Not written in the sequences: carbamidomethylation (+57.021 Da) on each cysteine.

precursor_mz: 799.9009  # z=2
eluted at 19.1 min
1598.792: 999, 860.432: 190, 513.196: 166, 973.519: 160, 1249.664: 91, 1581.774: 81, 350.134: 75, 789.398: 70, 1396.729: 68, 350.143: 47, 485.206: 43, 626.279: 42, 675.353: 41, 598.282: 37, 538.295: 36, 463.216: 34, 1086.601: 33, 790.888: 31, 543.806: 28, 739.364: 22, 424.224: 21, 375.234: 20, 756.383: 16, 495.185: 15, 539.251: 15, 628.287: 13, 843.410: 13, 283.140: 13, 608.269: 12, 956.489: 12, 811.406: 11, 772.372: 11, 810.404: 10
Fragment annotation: p (1598.79); y7 (860.43); b4 (513.20); y8 (973.52); y10 (1249.66); b3 (350.13); y6 (789.40); y11 (1396.73); b5 (626.28); y5 (675.35); a5 (598.28); y4 (538.30); y9 (1086.60); p-18^2 (790.89); y9^2 (543.81); b6 (739.36); int. FYI (424.22); y3 (375.23); y12^2 (756.38); b4-18 (495.19); int. DFYI (539.25); y7-17 (843.41); b5-18 (608.27); y8-17 (956.49); y6-17 (772.37); b7 (810.40)
Call: SDFYILANHYLSR
Conf.: confident, 99%
Mods: none
Formula: C74H107N19O21
Calculated monoisotopic mass: 1597.7889 Da
Mass error: -1.0 ppm
Matched intensity: 90%
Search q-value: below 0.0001
Taxon: Saccharomyces cerevisiae
Precursor neutral mass: 1597.787 Da
Order not shown by the fragments: L11-R13

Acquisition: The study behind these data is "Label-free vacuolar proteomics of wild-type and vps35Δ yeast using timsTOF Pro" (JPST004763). Material from Saccharomyces cerevisiae was analysed. Recorded for this sample: strain: BY4741; material: isolated vacuoles; genotype: vps35 deletion; time: stationary phase. Enzymatic digestion was performed using trypsin. For these measurements the instrument was timsTOF Pro.